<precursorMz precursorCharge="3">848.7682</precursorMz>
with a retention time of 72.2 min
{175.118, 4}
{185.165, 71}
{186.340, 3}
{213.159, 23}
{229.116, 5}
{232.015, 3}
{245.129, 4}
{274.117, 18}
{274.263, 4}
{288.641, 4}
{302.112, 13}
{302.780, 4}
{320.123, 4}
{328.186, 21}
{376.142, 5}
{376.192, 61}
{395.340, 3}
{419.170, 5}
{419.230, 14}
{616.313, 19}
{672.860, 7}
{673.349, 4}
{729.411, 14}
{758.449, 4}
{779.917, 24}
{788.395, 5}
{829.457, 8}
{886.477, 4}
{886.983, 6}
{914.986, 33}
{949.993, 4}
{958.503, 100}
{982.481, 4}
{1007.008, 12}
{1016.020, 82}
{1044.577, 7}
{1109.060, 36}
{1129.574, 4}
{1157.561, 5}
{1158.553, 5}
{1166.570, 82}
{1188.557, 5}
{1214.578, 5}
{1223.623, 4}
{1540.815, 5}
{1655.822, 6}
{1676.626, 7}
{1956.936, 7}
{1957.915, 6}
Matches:
1) VIDWDSGNVTLIWTRPLSDGGSR: 99%
Modified residues: none
Monoisotopic mass: 2543.2769 Da
Bonds covered: 14 of 22
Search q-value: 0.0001
Neutral mass: 2543.283 Da
Order not fixed by the main ion series: V1-I2, W13-R15, P16-D19, G20-S22
Peak identities:
175.118: y1
376.192: y4
788.395: y8
616.313: y11²⁺
672.860: y12²⁺
729.411: y13²⁺
779.917: y14²⁺
829.457: y15²⁺
886.477: y16²⁺
914.986: y17²⁺
958.503: y18²⁺
1016.020: y19²⁺
1109.060: y20²⁺
1166.570: y21²⁺
213.159: b2
328.186: b3
245.129: y2-NH3
1214.578: y11-NH3
1540.815: y14-H2O
949.993: y18-NH3²⁺
1007.008: y19-H2O²⁺
1157.561: y21-H2O²⁺
185.165: a2
229.116: int. ID
274.117: int. DW-CO
302.112: int. DW
886.983: y16²⁺ M+1

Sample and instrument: Organism: Drosophila melanogaster. The study examines how the CELF family RNA-binding protein Bruno 1 (Bru1) controls myofibril assembly, growth and maturation and a developmental splicing transition in Drosophila indirect flight muscle. Whole-proteome label-free mass spectrometry compared control (w1118) and bru1 mutant (bru1M2) flight muscle at 72 h after puparium formation and in 1-day adults, with 4 biological replicates per genotype, alongside mRNA-Seq. Experimental condition: material: flight muscle. The protease used was trypsin. Spectra were recorded on Q Exactive HF using HCD fragmentation.